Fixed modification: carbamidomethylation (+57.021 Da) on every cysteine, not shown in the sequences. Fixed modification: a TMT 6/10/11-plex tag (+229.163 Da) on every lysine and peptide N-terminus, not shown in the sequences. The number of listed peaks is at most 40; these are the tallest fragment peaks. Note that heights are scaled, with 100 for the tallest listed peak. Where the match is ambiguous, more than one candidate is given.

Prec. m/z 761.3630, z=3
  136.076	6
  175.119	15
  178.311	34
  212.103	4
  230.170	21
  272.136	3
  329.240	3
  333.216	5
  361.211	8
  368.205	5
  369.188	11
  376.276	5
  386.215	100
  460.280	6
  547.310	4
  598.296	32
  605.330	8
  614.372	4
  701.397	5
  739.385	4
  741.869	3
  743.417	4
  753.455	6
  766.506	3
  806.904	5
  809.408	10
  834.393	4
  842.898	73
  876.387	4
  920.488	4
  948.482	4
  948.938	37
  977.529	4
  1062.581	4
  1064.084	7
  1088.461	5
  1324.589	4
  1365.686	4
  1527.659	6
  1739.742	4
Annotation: y3 at 386.215; b13++ at 842.898; b15++ at 948.938; y5 at 598.296; whole tag at 230.170; y1 at 175.119; y3-NH3 at 369.188; b5 at 809.408; b1 at 361.211; imm Y at 136.076; b2 at 460.280; y3-H2O at 368.205; a1 at 333.216; b6-NH3 at 948.482; b3 at 547.310; internal PN at 212.103; y2-NH3 at 272.136; b11++ at 741.869
Rank 1: MVSFDRPGYAESDPDPNR, secure, 99%
PTMs: only the fixed ones | Chemical formula: C95[13C]4H149N26[15N]O33S | Theoretical neutral mass: 2281.0636 Da | Mass error: +1.5 ppm | Neutral mass: 2281.067 Da

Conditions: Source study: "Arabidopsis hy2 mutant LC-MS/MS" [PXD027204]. The sample was prepared from Arabidopsis thaliana. Experimental condition: strain: Col-4; material: seedlings; genotype: wild type; medium: half-strength Murashige and Skoog, 1% sucrose, agar; fraction: 5. The proteins underwent trypsin digestion. Instrument: Orbitrap Fusion Lumos; fragmentation: HCD.